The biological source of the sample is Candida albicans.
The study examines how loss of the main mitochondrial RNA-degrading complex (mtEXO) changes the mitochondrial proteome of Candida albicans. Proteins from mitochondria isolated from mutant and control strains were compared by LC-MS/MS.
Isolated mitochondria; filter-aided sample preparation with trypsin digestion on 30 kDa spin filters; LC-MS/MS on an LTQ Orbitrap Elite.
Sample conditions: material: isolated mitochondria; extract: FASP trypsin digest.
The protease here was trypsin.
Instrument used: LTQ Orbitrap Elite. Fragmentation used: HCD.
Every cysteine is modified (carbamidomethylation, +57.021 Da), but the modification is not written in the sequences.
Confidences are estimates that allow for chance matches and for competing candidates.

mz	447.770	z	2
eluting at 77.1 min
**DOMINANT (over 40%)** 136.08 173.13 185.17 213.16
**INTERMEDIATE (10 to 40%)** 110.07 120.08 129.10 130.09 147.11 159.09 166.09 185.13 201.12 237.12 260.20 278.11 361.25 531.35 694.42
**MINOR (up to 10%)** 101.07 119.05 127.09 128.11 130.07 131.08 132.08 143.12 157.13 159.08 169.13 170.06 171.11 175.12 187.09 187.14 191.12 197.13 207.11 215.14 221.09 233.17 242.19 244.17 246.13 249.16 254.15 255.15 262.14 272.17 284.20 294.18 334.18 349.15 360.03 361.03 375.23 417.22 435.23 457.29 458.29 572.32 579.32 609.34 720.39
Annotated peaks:
- 147.11: y1
- 260.20: y2
- 361.25: y3
- 531.35: y5
- 694.42: y6
- 201.12: b2
- 129.10: y1-H2O
- 130.09: y1-NH3
- 242.19: y2-H2O
- 173.13: a2
- 334.18: int(LYG)
- 435.23: int(YGIT)
- 136.08: immonium Y
ID: SLYGITLK
Certainty: very strong
Modifications: none; Chemical formula: C42H71N9O12; Explained intensity: 37%; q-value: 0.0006; Protein: ER membrane protein complex subunit 1 (CAALFM_C501410CA, A0A1D8PN56); Position in protein: 707-714; Taxon: Candida albicans; Observed mass: 893.525 Da